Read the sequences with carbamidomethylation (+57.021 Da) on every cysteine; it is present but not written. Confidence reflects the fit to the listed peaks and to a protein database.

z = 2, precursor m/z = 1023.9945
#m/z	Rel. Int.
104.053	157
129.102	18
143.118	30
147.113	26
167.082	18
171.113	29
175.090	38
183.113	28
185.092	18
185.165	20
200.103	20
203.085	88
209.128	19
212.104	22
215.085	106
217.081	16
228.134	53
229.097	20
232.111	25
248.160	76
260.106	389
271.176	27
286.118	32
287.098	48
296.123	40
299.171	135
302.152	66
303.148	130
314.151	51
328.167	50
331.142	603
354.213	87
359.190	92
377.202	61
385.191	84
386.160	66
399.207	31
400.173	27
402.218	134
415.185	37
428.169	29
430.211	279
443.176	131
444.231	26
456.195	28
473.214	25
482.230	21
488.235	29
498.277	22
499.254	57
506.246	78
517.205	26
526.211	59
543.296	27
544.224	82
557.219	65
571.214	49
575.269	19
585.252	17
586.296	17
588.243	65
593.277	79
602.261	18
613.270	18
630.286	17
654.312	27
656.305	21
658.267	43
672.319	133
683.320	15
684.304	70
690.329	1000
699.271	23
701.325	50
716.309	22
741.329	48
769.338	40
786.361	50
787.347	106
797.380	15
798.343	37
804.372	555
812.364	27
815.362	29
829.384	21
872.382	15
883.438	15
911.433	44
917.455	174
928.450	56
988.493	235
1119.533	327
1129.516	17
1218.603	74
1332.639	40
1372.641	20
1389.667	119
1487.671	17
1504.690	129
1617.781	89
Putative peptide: GAMAVIDGNVMAINPSEETK (firm, 99%)
Mods: none
Molecular formula: C85H143N23O31S2
Calculated monoisotopic mass: 2045.9762 Da
Intensity explained: 78%
Cleavages seen: 17 of 19
Stretches of unproven order: G1-M3
Assignments: 147.113 (y1+); 248.160 (y2+); 377.202 (y3+); 506.246 (y4+); 593.277 (y5+); 690.329 (y6+); 804.372 (y7+); 917.455 (y8+); 988.493 (y9+); 1119.533 (y10+); 1218.603 (y11+); 1332.639 (y12+); 1389.667 (y13+); 1504.690 (y14+); 1617.781 (y15+); 260.106 (b3+); 331.142 (b4+); 430.211 (b5+); 543.296 (b6+); 829.384 (b9+); 928.450 (b10+); 129.102 (y1-H2O+); 359.190 (y3-H2O+); 488.235 (y4-H2O+); 575.269 (y5-H2O+); 672.319 (y6-H2O+); 786.361 (y7-H2O+); 787.347 (y7-NH3+); 1372.641 (y13-NH3+); 1487.671 (y14-NH3+); 812.364 (b9-NH3+); 911.433 (b10-NH3+); 232.111 (a3+); 303.148 (a4+); 402.218 (a5+); 143.118 (int. AV-CO); 167.082 (int. PS-H2O); 171.113 (int. AV); 175.090 (int. AM-CO); 185.092 (int. PS); 203.085 (int. AM); 212.104 (int. NP); 217.081 (int. SE); 228.134 (int. IN); 287.098 (int. DGN); 299.171 (int. AIN); 302.152 (int. MAV); 443.176 (int. PSEE); 544.224 (int. PSEET); 104.053 (immonium M)

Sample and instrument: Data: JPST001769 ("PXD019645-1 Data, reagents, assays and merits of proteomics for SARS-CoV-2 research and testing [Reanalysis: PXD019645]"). Digested with trypsin. MS/MS acquired on Orbitrap Fusion Lumos.